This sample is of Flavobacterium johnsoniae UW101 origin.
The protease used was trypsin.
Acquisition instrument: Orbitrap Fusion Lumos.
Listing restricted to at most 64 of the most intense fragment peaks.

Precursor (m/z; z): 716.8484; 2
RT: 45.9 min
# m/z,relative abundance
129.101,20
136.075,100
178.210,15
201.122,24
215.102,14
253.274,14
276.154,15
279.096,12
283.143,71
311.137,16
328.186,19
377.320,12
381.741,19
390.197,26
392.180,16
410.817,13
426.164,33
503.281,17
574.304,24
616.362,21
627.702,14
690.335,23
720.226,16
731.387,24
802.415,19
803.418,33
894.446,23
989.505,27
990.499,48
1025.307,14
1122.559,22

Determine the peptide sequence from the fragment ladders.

A precursor at m/z 716.8484 with charge 2+ means a neutral mass of 1431.682 Da.

y series, reading in from the C-terminus, initial value water plus a proton (19.018):
y2 276.154: +257.136 = perhaps A + W, or E + K, or R + T (order unknown)
y3 390.197: +114.043 = N
y4 503.281: +113.084 = L/I
y5 616.362: +113.081 = L/I
y6 731.387: +115.025 = D
y7 894.446: +163.059 = Y
y9 1122.559: +228.113 = perhaps D + L/I, or E + V, or M + P (order unknown)
Subtract the last y ion from the whole peptide (MH+): 310.13 = perhaps F + Y (order unknown)

The b ladder begins at 1.007 (a proton) and is read from the N-terminus:
b2 311.137: +310.130 = perhaps F + Y (order unknown)
b3 426.164: +115.027 = D

From b 426.164, y 894.446 and the neutral mass: 113.09 = L/I

That gives (310.130 Da)DLYDLLN(257.136 Da); these steps do not settle the rest. Each L may be isoleucine.

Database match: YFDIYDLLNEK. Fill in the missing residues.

310.130 = YF (calculated 310.132)
257.136 = EK (calculated 257.138)
Whole peptide: calculated 1431.692 Da, measured 1431.682.

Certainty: 99%
Peak annotations: Imm-Y 136.075 | a2 283.143 | y8-NH3 990.499 | b3 426.164 | y3 390.197 | y6 731.387 | y7 894.446 | y9 1122.559 | y5 616.362 | y1-H2O 129.101 | y4 503.281 | internal DIY 392.180 | b2 311.137 | y2 276.154 | internal YD 279.096